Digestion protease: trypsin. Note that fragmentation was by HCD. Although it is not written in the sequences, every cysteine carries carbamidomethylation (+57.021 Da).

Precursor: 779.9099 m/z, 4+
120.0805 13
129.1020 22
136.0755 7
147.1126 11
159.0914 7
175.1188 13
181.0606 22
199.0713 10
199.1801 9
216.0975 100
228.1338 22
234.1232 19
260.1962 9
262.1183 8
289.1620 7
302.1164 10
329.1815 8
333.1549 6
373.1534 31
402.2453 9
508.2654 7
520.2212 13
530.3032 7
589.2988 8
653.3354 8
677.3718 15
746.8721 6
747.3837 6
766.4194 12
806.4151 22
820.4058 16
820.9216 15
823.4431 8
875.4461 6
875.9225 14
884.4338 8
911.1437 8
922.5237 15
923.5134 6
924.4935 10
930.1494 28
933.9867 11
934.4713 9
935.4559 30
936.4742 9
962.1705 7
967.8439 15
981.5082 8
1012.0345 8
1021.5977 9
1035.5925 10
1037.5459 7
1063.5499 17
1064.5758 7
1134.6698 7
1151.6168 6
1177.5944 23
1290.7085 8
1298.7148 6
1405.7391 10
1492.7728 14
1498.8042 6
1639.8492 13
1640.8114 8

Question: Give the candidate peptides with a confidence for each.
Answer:
#1 SQIGPDRVQIGVVQFSDINKEEFQLNR [very high]

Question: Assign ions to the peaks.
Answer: 120.0805: immonium F | 175.1188: y1 | 199.0713: b2-NH3 | 216.0975: b2 | 228.1338: int. VQ | 289.1620: y2 | 329.1815: b3 | 402.2453: y3 | 530.3032: y4 | 589.2988: y9^2+ | 677.3718: y5 | 746.8721: y12^2+ | 806.4151: y6 | 820.4058: y13^2+ | 875.9225: y14-NH3^2+ | 884.4338: y14^2+ | 911.1437: y23^3+ | 930.1494: y24^3+ | 935.4559: y7 | 967.8439: y25^3+ | 981.5082: b9 | 1063.5499: y8 | 1151.6168: b11 | 1177.5944: y9

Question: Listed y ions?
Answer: y1, y2, y3, y4, y5, y6, y7, y8, y9, y12, y13, y14, y23, y24 and y25.